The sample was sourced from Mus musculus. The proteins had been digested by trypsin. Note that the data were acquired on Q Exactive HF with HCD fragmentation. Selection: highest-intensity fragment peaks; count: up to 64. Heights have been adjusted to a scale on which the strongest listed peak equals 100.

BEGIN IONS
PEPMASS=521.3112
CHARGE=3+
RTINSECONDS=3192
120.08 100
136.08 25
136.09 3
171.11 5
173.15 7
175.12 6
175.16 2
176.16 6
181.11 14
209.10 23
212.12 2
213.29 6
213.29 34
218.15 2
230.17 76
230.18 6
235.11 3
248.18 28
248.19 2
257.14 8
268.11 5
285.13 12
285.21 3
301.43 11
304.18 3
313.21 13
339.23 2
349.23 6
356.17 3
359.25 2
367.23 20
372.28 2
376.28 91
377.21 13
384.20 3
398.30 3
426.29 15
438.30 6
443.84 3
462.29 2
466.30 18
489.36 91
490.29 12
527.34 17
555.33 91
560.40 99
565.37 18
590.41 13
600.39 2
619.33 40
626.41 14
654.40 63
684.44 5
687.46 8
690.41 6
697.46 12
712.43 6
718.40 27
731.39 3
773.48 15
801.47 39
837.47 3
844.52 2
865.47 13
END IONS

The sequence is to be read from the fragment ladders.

Charge 3+ and m/z 521.3112 put the neutral mass of the precursor at 1560.912 Da.

The y series is read from the C-terminus and starts from water plus a proton (19.018):
y1 376.28: +357.26 = K(+229.16)
y2 489.36: +113.08 = L/I
y3 560.40: +71.04 = A
y4 697.46: +137.06 = H
y5 844.52: +147.06 = F
Subtracting the last y ion from MH+: 717.40 = a gap that this step does not resolve

b series, N-terminal residue first, counted from a proton (1.007):
b1 377.21: +376.20 = M(+15.99) with the terminal +229.16
b2 490.29: +113.08 = L/I
b3 619.33: +129.04 = E
b4 718.40: +99.07 = V
b5 865.47: +147.07 = F

The match is [TMT6plex]-M[Oxidation]LEVFHAIK[TMT6plex] (calculated mass 1560.910 Da). The mass differences alone cannot distinguish L from I.

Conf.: 99%
Fragment assignments:
mz,ion
120.08,imm(F)
181.11,int(HA-CO)
209.10,int(HA)
230.17,intact tag
257.14,int(FH-CO)
285.13,int(FH)
349.23,y4++
356.17,int(FHA)
359.25,y1-NH3+
376.28,y1+
377.21,b1+
384.20,int(VFH)
426.29,b2-CH4SO+
462.29,a2+
489.36,y2+
490.29,b2+
555.33,b3-CH4SO+
560.40,y3+
619.33,b3+
654.40,b4-CH4SO+
690.41,a4+
697.46,y4+
718.40,b4+
801.47,b5-CH4SO+
837.47,a5+
844.52,y5+
865.47,b5+